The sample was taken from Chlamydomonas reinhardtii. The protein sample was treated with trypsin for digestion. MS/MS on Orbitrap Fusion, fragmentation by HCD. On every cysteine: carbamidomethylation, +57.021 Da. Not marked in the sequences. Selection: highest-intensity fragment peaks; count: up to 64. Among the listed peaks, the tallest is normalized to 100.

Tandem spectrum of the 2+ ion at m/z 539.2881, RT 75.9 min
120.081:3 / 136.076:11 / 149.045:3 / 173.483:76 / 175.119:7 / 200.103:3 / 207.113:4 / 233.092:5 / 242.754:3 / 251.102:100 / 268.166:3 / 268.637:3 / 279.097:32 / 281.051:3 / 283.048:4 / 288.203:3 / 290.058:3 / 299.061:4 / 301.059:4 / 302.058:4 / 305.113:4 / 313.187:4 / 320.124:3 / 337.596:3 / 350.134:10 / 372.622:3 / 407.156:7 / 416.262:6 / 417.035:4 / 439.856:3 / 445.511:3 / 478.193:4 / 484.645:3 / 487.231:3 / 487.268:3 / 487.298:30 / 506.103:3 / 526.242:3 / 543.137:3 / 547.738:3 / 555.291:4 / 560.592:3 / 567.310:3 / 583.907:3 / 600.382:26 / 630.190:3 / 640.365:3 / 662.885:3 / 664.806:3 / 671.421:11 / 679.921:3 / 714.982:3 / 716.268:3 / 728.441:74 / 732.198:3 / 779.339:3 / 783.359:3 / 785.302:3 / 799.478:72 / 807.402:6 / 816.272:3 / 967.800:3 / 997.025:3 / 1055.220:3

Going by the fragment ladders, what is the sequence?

Given a precursor m/z of 539.2881 and a charge of 2+, the neutral mass equals 1076.562 Da.

Series: y; read from: C-terminus; start: water plus a proton (19.018):
y1 175.119: +156.101 = R
y2 288.203: +113.084 = L/I
y3 416.262: +128.059 = Q
y4 487.298: +71.036 = A
y5 600.382: +113.084 = L/I
y6 671.421: +71.039 = A
y7 728.441: +57.020 = G
y8 799.478: +71.037 = A
From the last y ion to the intact peptide (MH+): 278.09 = a mass that would fit D + Y, or F + M, or M + M(+15.99)

Start at 1.007 (a proton) and follow the b series from the N-terminus:
b2 279.097: +278.090 = a mass that would fit D + Y, or F + M, or M + M(+15.99)
b3 350.134: +71.037 = A
b4 407.156: +57.022 = G
b5 478.193: +71.037 = A

Result: <gap 278.090>AGALAQLR, incomplete where a mass is shown. Mass does not tell L from I, so L stands for either.

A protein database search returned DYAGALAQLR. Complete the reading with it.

The gap of 278.090 is DY, calculated 278.090.
The peptide's calculated mass is 1076.561 Da.

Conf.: almost certain
Peak labels: a2 251.10 | y7 728.44 | y8 799.48 | b2 279.10 | y4 487.30 | y5 600.38 | y6 671.42 | imm(Y) 136.08 | b3 350.13 | b4 407.16 | y1 175.12 | y3 416.26 | int LAQ 313.19 | b5 478.19 | y2 288.20 | int AQ 200.10